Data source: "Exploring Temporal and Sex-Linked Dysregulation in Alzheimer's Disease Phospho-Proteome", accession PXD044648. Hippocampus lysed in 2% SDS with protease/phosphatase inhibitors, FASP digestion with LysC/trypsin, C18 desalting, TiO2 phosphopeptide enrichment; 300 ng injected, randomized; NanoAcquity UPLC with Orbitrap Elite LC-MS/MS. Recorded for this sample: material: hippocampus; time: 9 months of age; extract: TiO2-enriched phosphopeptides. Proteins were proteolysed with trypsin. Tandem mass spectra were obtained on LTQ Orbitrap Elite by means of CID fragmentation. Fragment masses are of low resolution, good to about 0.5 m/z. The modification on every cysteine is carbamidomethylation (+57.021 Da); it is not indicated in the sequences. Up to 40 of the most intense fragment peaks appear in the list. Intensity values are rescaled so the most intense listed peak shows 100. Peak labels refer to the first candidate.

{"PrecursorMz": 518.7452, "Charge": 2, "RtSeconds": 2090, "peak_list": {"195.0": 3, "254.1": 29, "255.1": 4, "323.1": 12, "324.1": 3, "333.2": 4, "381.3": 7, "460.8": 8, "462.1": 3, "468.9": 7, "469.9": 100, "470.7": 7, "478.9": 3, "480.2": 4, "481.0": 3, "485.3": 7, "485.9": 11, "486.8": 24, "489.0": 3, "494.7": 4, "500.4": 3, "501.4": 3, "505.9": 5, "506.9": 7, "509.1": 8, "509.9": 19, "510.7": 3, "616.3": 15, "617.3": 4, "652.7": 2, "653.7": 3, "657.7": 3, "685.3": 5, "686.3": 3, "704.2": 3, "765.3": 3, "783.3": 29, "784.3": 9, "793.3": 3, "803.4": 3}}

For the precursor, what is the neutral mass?
1035.476 Da, found by subtracting 1.00728 from the m/z and multiplying the difference by 2.

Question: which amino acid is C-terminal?
Lysine, K.

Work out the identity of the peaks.
m/z 333.2: y3
m/z 616.3: y6
m/z 783.3: y7
m/z 254.1: b2
m/z 704.2: b6
m/z 803.4: b7
m/z 685.3: y7-H3PO4
m/z 765.3: y7-H2O
m/z 323.1: b3-H3PO4
m/z 469.9: precursor-H3PO4++
m/z 509.9: precursor-H2O++
m/z 617.3: y6 isotope
m/z 784.3: y7 isotope

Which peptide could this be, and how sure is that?
RPS(+79.97)PGEVSK - 0.98

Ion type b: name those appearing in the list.
b2, b6 and b7.

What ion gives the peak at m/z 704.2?
The signal at m/z 704.2 corresponds to b6, namely the first 6 residues (RPSPGE), charge 1+.

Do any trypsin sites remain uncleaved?
None were missed.

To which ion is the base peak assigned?
m/z 469.9 is labelled precursor-H3PO4++, which refers to the whole peptide after loss of phosphoric acid.